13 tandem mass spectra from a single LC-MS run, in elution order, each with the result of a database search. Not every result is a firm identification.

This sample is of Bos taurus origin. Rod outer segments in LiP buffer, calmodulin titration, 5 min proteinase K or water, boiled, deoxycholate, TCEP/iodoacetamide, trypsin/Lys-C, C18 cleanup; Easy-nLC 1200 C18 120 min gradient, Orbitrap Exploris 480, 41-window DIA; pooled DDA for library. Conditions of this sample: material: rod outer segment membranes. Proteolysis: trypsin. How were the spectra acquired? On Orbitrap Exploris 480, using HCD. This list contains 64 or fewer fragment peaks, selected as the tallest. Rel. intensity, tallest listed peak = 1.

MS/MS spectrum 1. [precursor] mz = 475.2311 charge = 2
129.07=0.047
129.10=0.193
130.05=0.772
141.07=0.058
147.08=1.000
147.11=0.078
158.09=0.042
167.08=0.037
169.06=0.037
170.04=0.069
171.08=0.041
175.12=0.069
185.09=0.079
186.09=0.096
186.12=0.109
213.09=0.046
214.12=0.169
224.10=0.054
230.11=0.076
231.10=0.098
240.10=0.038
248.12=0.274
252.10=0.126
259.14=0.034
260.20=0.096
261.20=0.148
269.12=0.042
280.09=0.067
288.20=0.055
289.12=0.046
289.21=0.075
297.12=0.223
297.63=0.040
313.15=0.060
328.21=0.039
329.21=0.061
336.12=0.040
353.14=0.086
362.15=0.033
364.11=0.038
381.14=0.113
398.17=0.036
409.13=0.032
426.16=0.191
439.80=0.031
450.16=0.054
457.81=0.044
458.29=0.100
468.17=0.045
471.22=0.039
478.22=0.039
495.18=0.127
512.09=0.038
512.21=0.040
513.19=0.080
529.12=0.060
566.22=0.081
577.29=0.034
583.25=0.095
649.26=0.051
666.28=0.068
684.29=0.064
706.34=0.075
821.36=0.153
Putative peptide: KDEVSESR, probable
Formula: C37H64N12O17; Share of listed intensity explained: 6%; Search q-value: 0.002; Species: Bos taurus
Annotated peaks:
m/z 158.09: y(1)-NH3
m/z 175.12: y(1)
m/z 478.22: y(4)
m/z 577.29: y(5)
m/z 706.34: y(6)
m/z 821.36: y(7)

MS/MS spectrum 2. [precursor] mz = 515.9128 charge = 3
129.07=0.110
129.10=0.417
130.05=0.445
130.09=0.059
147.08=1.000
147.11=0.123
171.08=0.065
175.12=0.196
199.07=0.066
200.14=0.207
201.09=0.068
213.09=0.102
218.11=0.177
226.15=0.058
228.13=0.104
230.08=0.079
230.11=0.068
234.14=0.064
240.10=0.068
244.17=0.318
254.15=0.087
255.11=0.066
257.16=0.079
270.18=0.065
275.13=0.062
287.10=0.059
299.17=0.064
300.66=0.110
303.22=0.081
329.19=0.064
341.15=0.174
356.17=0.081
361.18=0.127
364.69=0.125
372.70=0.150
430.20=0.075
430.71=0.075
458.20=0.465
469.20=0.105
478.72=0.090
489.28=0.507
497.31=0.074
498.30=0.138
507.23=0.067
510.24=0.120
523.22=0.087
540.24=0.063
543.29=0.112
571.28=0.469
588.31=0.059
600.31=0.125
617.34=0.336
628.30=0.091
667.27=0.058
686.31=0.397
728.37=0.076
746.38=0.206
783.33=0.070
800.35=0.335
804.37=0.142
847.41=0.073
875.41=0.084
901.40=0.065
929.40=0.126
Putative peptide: DRGELN(deam)NEQGERK, confident
Formula: C60H100N22O26; Share of listed intensity explained: 46%; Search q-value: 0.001; Species: Bos taurus
Annotated peaks:
m/z 129.10: y(1)-H2O
m/z 130.09: y(1)-NH3
m/z 147.11: y(1)
m/z 255.11: b(2)-NH3
m/z 300.66: y(5)-NH3(2+)
m/z 303.22: y(2)
m/z 364.69: y(6)-H2O(2+)
m/z 430.20: a(4)
m/z 430.71: y(7)(2+)
m/z 458.20: b(4)
m/z 489.28: y(4)
m/z 510.24: p-NH3(3+)
m/z 543.29: a(5)
m/z 571.28: b(5)
m/z 600.31: y(5)-NH3
m/z 617.34: y(5)
m/z 686.31: b(6)
m/z 728.37: y(6)-H2O
m/z 746.38: y(6)
m/z 783.33: b(7)-NH3
m/z 800.35: b(7)
m/z 901.40: a(8)
m/z 929.40: b(8)

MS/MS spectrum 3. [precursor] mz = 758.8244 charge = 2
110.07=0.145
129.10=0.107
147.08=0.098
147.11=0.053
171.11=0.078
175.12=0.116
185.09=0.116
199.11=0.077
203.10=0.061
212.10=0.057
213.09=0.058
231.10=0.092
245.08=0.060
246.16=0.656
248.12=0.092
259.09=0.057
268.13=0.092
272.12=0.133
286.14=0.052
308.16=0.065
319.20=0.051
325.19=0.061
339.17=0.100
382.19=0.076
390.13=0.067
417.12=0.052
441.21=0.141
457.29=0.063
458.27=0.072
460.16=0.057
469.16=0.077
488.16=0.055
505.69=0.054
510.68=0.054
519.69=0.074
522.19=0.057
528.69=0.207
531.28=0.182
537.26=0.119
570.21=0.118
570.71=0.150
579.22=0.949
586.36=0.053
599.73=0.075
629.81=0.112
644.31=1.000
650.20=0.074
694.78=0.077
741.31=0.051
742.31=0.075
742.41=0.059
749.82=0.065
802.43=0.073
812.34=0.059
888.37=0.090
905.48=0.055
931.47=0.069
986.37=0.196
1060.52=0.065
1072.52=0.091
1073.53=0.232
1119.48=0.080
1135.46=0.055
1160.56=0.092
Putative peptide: LMHPQPEDPDTAK plus a calcium ion in place of two protons (+37.947 Da), site not determined, unlikely
Annotated peaks:
m/z 110.07: immonium H
m/z 129.10: y(1)-H2O
m/z 147.11: y(1)
m/z 319.20: y(3)
m/z 382.19: b(3)
m/z 531.28: y(5)
m/z 599.73: b(10)(2+)
m/z 749.82: p-H2O(2+)
m/z 986.37: b(8)
m/z 1135.46: y(10)

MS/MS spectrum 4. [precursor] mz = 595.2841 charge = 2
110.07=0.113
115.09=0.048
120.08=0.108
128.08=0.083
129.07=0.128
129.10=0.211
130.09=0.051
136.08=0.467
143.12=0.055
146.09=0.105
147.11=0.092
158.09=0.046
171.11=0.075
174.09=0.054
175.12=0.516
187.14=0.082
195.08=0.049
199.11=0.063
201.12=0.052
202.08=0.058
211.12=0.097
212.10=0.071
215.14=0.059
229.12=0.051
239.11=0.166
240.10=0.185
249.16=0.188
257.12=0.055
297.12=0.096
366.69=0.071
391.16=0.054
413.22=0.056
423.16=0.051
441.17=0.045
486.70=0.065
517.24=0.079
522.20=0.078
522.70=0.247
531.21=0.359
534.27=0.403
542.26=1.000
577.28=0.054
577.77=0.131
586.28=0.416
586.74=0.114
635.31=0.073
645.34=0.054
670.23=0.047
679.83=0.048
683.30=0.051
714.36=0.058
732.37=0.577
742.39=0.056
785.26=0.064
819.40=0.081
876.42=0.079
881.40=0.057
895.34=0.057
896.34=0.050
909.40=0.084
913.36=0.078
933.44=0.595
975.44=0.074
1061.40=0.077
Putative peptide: QQGGSPTPFDR, confident
Formula: C50H76N16O18; Share of listed intensity explained: 43%; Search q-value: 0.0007; Species: Bos taurus
Annotated peaks:
m/z 120.08: immonium F
m/z 158.09: y(1)-NH3
m/z 171.11: int(PT-CO)
m/z 175.12: y(1)
m/z 199.11: int(PT)
m/z 202.08: int(GGS)
m/z 239.11: b(2)-H2O
m/z 240.10: b(2)-NH3
m/z 257.12: b(2)
m/z 297.12: b(3)-NH3
m/z 366.69: y(6)(2+)
m/z 441.17: b(5)-NH3
m/z 517.24: y(4)-NH3
m/z 534.27: y(4)
m/z 586.28: p-H2O(2+)
m/z 635.31: y(5)
m/z 714.36: y(6)-H2O
m/z 732.37: y(6)
m/z 819.40: y(7)
m/z 876.42: y(8)
m/z 933.44: y(9)

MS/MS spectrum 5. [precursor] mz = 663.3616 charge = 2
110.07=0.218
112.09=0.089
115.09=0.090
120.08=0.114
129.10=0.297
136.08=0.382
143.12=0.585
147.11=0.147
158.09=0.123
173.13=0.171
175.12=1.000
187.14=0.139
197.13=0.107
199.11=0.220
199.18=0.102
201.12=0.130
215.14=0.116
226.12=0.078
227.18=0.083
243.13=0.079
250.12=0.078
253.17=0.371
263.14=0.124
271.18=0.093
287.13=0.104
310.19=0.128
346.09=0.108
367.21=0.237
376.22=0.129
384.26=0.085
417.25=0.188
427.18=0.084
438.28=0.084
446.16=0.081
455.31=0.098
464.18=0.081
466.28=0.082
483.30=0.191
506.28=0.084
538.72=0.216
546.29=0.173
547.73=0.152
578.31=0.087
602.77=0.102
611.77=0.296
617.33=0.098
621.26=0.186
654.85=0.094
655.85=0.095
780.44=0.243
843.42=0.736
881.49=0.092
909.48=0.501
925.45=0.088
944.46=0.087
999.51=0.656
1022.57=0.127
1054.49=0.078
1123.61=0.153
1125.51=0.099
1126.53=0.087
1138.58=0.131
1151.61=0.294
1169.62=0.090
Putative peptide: (cam)-LRGVPAEEIER, probable
Formula: C56H96N18O19; Share of listed intensity explained: 55%; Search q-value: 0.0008; Species: Bos taurus
Annotated peaks:
m/z 112.09: immonium R-NH3
m/z 143.12: a(1)
m/z 158.09: y(1)-NH3
m/z 175.12: y(1)
m/z 197.13: int(VP)
m/z 215.14: int(EI-CO)
m/z 243.13: int(EI)
m/z 287.13: y(2)-NH3
m/z 310.19: b(2)-NH3
m/z 367.21: b(3)-NH3
m/z 417.25: y(3)
m/z 427.18: int(PAEE)
m/z 455.31: a(4)
m/z 466.28: b(4)-NH3
m/z 483.30: b(4)
m/z 546.29: y(4)
m/z 578.31: y(10)(2+)
m/z 654.85: p-NH3(2+)
m/z 780.44: b(7)
m/z 843.42: y(7)
m/z 909.48: b(8)
m/z 999.51: y(9)
m/z 1022.57: b(9)
m/z 1123.61: a(10)
m/z 1138.58: y(10)-NH3
m/z 1151.61: b(10)

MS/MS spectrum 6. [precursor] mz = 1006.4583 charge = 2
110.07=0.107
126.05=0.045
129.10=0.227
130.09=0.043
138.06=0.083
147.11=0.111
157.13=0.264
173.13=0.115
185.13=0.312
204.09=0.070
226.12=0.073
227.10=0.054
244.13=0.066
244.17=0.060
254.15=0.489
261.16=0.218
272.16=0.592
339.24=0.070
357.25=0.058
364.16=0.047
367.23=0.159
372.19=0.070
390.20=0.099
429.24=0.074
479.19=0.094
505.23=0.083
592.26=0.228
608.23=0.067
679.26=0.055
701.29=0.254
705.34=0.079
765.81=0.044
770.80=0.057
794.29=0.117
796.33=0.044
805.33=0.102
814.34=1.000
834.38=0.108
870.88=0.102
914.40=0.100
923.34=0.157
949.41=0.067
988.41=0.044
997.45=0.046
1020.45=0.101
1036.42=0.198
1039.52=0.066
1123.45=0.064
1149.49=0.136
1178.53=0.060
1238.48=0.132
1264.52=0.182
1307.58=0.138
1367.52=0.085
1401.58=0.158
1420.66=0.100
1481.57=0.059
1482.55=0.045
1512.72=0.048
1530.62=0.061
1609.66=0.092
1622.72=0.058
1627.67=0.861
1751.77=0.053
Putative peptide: AISIPEHDEADEISDENK, confident
Formula: C83H130N22O36; Share of listed intensity explained: 81%; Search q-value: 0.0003; Species: Bos taurus
Annotated peaks:
m/z 110.07: immonium H
m/z 129.10: y(1)-H2O
m/z 130.09: y(1)-NH3
m/z 147.11: y(1)
m/z 157.13: a(2)
m/z 185.13: b(2)
m/z 227.10: int(PE)
m/z 244.13: y(2)-NH3
m/z 244.17: a(3)
m/z 254.15: b(3)-H2O
m/z 261.16: y(2)
m/z 272.16: b(3)
m/z 364.16: int(PEH)
m/z 367.23: b(4)-H2O
m/z 372.19: y(3)-H2O
m/z 390.20: y(3)
m/z 479.19: int(PEHD)
m/z 505.23: y(4)
m/z 592.26: y(5)
m/z 608.23: int(PEHDE)
m/z 679.26: int(PEHDEA)
m/z 701.29: y(12)(2+)
m/z 705.34: y(6)
m/z 765.81: y(13)(2+)
m/z 805.33: y(14)-H2O(2+)
m/z 814.34: y(14)(2+)
m/z 834.38: y(7)
m/z 870.88: y(15)(2+)
m/z 914.40: y(16)(2+)
m/z 949.41: y(8)
m/z 997.45: p-H2O(2+)
m/z 1020.45: y(9)
m/z 1149.49: y(10)
m/z 1178.53: b(11)
m/z 1264.52: y(11)
m/z 1307.58: b(12)
m/z 1401.58: y(12)
m/z 1420.66: b(13)
m/z 1530.62: y(13)
m/z 1609.66: y(14)-H2O
m/z 1622.72: b(15)
m/z 1627.67: y(14)
m/z 1751.77: b(16)

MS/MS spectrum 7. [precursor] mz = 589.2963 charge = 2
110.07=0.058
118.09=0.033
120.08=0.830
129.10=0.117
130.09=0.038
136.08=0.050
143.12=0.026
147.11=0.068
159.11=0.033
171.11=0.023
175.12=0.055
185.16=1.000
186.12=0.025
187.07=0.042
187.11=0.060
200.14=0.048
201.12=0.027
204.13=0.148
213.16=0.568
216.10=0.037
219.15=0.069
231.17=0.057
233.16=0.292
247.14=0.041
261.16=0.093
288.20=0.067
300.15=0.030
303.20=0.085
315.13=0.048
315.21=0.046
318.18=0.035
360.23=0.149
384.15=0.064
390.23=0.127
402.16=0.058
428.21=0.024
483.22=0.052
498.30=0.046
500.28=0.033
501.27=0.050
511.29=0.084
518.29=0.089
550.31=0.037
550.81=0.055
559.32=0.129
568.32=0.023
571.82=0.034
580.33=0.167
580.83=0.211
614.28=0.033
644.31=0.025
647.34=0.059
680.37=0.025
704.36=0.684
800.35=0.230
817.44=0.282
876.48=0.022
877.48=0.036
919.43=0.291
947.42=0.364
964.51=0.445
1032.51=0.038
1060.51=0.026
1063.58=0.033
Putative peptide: NIRDDEGFIV, possible
Annotated peaks:
m/z 118.09: y(1)
m/z 120.08: immonium F
m/z 200.14: a(2)
m/z 213.16: y(2)-H2O
m/z 231.17: y(2)
m/z 360.23: y(3)-H2O
m/z 614.28: b(5)
m/z 800.35: b(7)
m/z 919.43: a(8)
m/z 947.42: b(8)
m/z 1032.51: a(9)
m/z 1060.51: b(9)

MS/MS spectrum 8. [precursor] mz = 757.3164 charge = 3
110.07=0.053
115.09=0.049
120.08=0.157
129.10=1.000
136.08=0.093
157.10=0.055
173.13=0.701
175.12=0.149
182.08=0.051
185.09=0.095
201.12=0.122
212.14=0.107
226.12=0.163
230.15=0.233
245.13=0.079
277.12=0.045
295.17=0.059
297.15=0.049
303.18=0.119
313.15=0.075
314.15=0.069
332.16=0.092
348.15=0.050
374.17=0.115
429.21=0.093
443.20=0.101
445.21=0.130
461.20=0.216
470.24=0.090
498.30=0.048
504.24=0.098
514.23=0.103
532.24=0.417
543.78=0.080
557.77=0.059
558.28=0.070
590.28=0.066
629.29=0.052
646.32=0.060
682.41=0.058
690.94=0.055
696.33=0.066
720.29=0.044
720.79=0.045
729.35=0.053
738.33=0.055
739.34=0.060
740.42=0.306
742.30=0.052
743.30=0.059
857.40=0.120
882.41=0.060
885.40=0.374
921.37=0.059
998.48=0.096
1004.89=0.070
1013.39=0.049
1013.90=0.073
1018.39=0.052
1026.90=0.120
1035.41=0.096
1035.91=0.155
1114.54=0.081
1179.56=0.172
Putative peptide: TVNDLEDSYGQQWTYEQR, carrying a calcium ion in place of two protons (+37.947 Da) at an undetermined site, possible
Annotated peaks:
m/z 136.08: immonium Y
m/z 173.13: a(2)
m/z 175.12: y(1)
m/z 201.12: b(2)
m/z 297.15: b(3)-H2O
m/z 303.18: y(2)
m/z 696.33: y(5)
m/z 882.41: y(6)
m/z 1026.90: y(16)-NH3(2+)
m/z 1035.41: y(16)(2+)
m/z 1035.91: y(16)(2+)+i

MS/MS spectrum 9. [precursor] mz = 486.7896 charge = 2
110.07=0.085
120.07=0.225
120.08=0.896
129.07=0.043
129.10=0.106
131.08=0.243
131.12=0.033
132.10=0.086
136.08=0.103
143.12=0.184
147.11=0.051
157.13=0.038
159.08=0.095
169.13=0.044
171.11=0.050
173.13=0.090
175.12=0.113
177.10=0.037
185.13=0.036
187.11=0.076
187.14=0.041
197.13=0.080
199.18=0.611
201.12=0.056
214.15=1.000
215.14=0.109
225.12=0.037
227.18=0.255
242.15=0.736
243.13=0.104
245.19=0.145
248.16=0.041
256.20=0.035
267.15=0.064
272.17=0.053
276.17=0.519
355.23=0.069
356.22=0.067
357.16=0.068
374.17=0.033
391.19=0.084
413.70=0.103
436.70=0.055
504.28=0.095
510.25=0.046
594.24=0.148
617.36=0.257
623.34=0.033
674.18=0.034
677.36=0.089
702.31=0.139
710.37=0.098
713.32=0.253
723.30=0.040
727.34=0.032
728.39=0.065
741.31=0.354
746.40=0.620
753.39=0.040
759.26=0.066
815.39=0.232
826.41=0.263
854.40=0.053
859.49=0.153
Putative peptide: LLELIDTR, probable
Formula: C43H77N11O14; Share of listed intensity explained: 28%; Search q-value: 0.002
Annotated peaks:
m/z 175.12: y(1)
m/z 199.18: a(2)
m/z 227.18: b(2)
m/z 276.17: y(2)
m/z 356.22: b(3)
m/z 374.17: y(3)-NH3
m/z 391.19: y(3)
m/z 504.28: y(4)
m/z 617.36: y(5)
m/z 728.39: y(6)-H2O
m/z 746.40: y(6)
m/z 859.49: y(7)

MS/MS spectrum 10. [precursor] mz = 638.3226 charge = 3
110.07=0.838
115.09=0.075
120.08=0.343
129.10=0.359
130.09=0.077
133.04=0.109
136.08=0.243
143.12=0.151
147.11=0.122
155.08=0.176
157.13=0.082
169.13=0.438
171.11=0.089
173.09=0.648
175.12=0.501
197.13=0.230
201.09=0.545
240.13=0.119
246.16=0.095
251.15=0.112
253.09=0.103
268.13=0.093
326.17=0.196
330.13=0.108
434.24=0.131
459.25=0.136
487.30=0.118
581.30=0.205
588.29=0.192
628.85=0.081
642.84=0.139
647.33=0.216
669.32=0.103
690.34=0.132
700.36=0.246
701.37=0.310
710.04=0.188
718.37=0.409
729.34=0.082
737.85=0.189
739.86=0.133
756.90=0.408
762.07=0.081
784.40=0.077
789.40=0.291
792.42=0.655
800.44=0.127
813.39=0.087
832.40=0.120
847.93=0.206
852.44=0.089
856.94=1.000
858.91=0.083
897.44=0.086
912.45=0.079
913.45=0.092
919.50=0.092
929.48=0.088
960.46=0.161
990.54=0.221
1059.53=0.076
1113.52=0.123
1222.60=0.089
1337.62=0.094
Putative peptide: PVELHDYVQNHFTSAR, probable
Formula: C85H125N25O26; Share of listed intensity explained: 37%; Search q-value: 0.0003
Annotated peaks:
m/z 110.07: immonium H
m/z 120.08: immonium F
m/z 136.08: immonium Y
m/z 169.13: a(2)
m/z 175.12: y(1)
m/z 197.13: b(2)
m/z 246.16: y(2)
m/z 326.17: b(3)
m/z 434.24: y(4)
m/z 581.30: y(5)
m/z 669.32: y(11)(2+)
m/z 700.36: y(6)-H2O
m/z 718.37: y(6)
m/z 729.34: y(12)-NH3(2+)
m/z 737.85: y(12)(2+)
m/z 832.40: y(7)
m/z 858.91: y(14)(2+)
m/z 960.46: y(8)
m/z 1059.53: y(9)
m/z 1222.60: y(10)
m/z 1337.62: y(11)

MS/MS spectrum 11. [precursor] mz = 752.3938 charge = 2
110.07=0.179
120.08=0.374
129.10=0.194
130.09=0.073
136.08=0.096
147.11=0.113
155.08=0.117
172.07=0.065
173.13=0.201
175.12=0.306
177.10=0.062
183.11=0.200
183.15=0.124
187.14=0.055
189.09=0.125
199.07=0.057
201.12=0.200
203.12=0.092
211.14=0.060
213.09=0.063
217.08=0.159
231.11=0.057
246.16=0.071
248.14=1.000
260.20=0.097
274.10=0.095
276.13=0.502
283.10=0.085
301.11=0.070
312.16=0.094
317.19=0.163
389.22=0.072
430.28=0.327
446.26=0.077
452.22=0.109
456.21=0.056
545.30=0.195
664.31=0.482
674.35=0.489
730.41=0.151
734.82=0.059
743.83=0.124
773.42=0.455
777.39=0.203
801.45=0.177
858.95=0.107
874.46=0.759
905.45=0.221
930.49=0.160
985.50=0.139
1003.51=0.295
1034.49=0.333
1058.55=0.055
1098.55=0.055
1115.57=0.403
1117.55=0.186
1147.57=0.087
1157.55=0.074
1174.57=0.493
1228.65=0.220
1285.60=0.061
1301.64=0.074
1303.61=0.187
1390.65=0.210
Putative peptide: (cam)-AFLGQEAGNLADLK, likely
Annotated peaks:
m/z 120.08: immonium F
m/z 129.10: y(1)-H2O
m/z 130.09: y(1)-NH3
m/z 147.11: y(1)
m/z 248.14: a(2)
m/z 260.20: y(2)
m/z 276.13: b(2)
m/z 389.22: b(3)
m/z 446.26: y(4)
m/z 730.41: y(7)
m/z 801.45: y(8)
m/z 930.49: y(9)
m/z 1058.55: y(10)
m/z 1098.55: y(11)-NH3
m/z 1115.57: y(11)
m/z 1228.65: y(12)

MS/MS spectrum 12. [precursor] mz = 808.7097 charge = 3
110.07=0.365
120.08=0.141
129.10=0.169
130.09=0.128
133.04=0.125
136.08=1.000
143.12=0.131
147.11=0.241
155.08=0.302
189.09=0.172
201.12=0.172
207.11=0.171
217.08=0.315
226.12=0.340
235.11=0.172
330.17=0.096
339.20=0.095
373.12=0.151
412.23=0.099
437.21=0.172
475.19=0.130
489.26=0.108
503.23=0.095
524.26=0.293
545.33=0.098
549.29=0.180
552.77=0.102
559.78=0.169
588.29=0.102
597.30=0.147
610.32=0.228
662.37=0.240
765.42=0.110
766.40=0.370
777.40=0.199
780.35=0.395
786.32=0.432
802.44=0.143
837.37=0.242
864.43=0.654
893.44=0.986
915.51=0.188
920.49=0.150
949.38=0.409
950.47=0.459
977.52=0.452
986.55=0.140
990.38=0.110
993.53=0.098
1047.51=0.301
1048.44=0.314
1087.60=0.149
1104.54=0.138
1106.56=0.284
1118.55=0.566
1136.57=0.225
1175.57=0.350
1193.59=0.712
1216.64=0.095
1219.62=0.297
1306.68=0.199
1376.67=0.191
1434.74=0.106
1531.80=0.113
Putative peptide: HYQDAGNYVC(cam)ETALQEVEGLK, confident
Formula: C104H158N28O37S; Share of listed intensity explained: 27%; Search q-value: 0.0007; Species: Bos taurus
Annotated peaks:
m/z 110.07: immonium H
m/z 129.10: y(1)-H2O
m/z 130.09: y(1)-NH3
m/z 133.04: immonium C(cam)
m/z 136.08: immonium Y
m/z 147.11: y(1)
m/z 475.19: b(8)(2+)
m/z 545.33: y(5)
m/z 786.32: b(7)
m/z 802.44: y(7)
m/z 915.51: y(8)
m/z 949.38: b(8)
m/z 986.55: y(9)
m/z 1048.44: b(9)
m/z 1087.60: y(10)
m/z 1216.64: y(11)
m/z 1376.67: y(12)

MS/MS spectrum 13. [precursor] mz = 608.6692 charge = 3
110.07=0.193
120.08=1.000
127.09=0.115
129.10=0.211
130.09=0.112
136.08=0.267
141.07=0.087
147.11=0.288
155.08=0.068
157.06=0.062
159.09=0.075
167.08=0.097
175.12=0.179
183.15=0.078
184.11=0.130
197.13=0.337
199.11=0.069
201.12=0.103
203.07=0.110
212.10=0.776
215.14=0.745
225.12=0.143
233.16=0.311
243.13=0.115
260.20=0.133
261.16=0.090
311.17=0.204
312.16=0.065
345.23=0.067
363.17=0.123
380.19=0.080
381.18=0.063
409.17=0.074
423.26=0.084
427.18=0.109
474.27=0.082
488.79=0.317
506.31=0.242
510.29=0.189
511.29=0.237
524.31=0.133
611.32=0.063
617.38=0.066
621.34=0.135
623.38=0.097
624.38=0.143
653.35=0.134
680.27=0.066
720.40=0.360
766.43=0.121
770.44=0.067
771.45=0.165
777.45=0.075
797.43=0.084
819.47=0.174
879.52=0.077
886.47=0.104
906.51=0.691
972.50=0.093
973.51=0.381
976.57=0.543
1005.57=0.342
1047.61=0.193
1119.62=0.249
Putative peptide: LFGPTNFAPIINH(cam)VAR, likely
Annotated peaks:
m/z 110.07: immonium H
m/z 120.08: immonium F
m/z 175.12: y(1)
m/z 233.16: a(2)
m/z 261.16: b(2)
m/z 345.23: y(3)
m/z 363.17: int(TNF)
m/z 488.79: y(8)(2+)
m/z 524.31: y(9)(2+)
m/z 653.35: y(5)
m/z 766.43: y(6)
m/z 879.52: y(7)
m/z 976.57: y(8)
m/z 1047.61: y(9)